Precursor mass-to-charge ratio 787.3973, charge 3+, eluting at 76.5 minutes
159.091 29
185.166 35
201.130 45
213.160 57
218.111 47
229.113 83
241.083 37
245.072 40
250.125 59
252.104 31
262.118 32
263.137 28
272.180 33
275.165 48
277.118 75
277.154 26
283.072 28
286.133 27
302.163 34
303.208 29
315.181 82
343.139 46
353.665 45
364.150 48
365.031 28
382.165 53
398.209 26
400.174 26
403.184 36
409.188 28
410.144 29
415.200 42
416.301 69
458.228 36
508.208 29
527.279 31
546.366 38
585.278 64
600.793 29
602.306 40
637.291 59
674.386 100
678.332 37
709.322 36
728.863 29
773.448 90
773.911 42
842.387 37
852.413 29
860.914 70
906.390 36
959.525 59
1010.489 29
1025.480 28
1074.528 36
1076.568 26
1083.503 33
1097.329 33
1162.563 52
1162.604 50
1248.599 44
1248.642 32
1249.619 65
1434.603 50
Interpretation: LVEGLQGQTWSSDWVEELRK (probable, 90%)
Calculated mass: 2359.1808 Da | Mass error: -4.6 ppm | Matched intensity: 25% | From protein: 2-hydroxyacyl-CoA lyase 2 (Ilvbl, A6K931) | Protein positions: 445-464 | Observed mass: 2359.170 Da | Order taken from the database: L1-V2, E3-Q6, G7-W10, S11-D13, R19-K20
Peak annotations: 159.091 [W immonium] | 185.166 [a2] | 213.160 [b2] | 303.208 [y2] | 415.200 [int WVE] | 416.301 [y3] | 674.386 [y5] | 773.448 [y6] | 852.413 [y14-17^2] | 860.914 [y14^2] | 959.525 [y7] | 1074.528 [y18^2] | 1248.642 [y10]

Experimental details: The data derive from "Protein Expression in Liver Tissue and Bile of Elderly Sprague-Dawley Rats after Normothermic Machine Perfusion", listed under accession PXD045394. The sample was taken from Rattus norvegicus. The study asks how donor age affects liver graft quality during normothermic ex vivo machine perfusion. Livers from 3- and 12-month-old rats were either perfused for 6 hours at 37 °C or kept in static cold storage as reference (6 per group). Liver tissue and bile after perfusion were analysed by label-free proteomics. Conditions of this sample: strain: Sprague-Dawley; material: liver tissue. Protease for the digest: trypsin. Spectrometer: impact II.